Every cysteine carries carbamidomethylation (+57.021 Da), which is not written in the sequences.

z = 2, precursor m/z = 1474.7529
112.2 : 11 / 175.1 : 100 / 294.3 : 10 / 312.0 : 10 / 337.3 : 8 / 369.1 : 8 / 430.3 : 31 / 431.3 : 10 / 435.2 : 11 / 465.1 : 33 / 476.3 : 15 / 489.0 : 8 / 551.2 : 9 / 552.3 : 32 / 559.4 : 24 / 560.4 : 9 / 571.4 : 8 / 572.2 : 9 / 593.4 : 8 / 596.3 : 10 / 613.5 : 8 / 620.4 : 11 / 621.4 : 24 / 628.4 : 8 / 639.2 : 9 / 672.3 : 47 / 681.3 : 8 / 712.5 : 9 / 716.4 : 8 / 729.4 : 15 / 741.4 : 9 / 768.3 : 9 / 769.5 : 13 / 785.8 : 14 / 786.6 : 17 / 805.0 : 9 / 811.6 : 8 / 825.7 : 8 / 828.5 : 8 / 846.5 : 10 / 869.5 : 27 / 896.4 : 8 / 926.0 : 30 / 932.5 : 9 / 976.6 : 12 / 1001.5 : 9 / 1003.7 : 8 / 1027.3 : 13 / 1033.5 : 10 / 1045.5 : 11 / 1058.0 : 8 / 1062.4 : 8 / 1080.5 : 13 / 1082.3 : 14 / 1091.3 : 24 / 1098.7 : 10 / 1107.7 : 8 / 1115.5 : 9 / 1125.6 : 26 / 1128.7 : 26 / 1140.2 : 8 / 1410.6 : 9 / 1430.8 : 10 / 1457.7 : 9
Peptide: (-17.03)-QPGAQSSEQTTLPSGLQIGTGVRPVATER (near certain)
Chemical formula: C124H206N38O45
Error: -2.9 ppm
Explained intensity: 49%
Bond coverage: 14 of 28
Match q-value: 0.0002
Precursor neutral mass: 2947.491 Da
Annotated peaks:
112.2,b1
175.1,y1
337.3,b4
465.1,b5
476.3,y4
552.3,b6
621.4,b7-H2O
639.2,b7
672.3,y6
768.3,b8
828.5,y7
869.5,y17++
896.4,b9
926.0,y18++
976.6,y19++
1027.3,y20++
1080.5,b11-H2O
1091.3,y21++
1098.7,b11
1125.6,y11-NH3

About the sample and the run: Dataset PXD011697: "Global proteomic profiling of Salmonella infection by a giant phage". Experimental condition: organism: Salmonella enterica serovar Typhimurium; material: cells; medium: M9CA medium with glucose. Protease: trypsin. Instrument used: Orbitrap Fusion Lumos. Expect fragment mass errors of up to 0.5 m/z.